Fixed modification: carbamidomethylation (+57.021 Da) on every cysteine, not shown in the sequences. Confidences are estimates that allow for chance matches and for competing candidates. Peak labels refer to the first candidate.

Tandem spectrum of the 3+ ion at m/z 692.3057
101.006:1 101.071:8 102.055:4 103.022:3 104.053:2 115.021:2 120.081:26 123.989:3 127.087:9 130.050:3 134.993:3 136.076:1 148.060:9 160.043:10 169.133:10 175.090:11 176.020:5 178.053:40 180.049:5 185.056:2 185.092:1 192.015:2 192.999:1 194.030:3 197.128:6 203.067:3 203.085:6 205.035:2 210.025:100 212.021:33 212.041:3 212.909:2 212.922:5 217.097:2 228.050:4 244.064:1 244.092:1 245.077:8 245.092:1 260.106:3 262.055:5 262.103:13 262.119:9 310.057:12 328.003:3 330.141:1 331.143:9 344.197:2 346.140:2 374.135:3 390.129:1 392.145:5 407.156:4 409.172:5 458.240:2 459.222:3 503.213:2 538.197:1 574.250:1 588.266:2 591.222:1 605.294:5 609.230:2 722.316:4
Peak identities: {"y1+": 148.06, "y2+": 262.10, "y3+": 409.17, "y5+": 605.29, "b2+": 203.09, "b3+": 331.14, "b5+": 609.23, "b6+": 722.32, "y1-H2O+": 130.05, "y2-H2O+": 244.09, "y2-NH3+": 245.08, "y3-NH3+": 392.15, "y5-NH3+": 588.27, "b5-H2O+": 591.22, "a2+": 175.09, "internal TGGN": 330.14, "internal PVF": 344.20, "internal QYD": 407.16, "internal PVFN": 458.24, "internal MQYD": 538.20, "imm. Q": 101.07, "imm. E": 102.06, "imm. M": 104.05, "imm. F": 120.08, "imm. Y": 136.08}
Peptide call: AMQYDLSTTGGNSGSPVFNE
Match probability: 90%
Next best: nothing close
Chemical formula: C87H131N23O34S; Theoretical neutral mass: 2073.8949 Da; Precursor error: +0.2 ppm; Matched intensity: 31%; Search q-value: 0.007; Protein: Glutamyl endopeptidase (sspA, P0C1U8); Organism: Staphylococcus aureus; Precursor neutral mass: 2073.895 Da

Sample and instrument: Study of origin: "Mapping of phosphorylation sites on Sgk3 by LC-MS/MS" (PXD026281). Organism: Homo sapiens. Sample details: strain: Sf9 insect cells (expression host); material: purified recombinant Sgk3 protein; extract: GluC digest. The proteins had been digested by Glu-C. The instrument used was Q Exactive. Fragment peaks have been charge-reduced to 1+ wherever their charge could be determined.